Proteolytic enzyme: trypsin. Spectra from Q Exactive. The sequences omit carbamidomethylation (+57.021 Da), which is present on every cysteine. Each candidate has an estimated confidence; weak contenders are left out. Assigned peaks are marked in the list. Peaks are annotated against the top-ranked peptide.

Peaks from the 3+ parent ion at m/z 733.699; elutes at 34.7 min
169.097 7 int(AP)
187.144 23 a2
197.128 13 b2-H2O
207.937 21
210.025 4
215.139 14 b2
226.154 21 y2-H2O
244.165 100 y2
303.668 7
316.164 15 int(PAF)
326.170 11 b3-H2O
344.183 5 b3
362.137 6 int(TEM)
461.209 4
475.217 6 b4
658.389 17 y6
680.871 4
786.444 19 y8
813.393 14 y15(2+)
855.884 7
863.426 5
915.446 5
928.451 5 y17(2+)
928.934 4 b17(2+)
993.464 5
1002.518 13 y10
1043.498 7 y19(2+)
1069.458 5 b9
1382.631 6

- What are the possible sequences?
  ITEMVHNEDKSEGAPAFVPK
ID confidence: very high
Next best: none in contention

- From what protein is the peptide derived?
  DNA-directed RNA polymerase subunit beta' (rpoC, A0A2S8I1R0, Burkholderia cepacia), residues 552 to 571 (not unique: other genes encoding it, 1).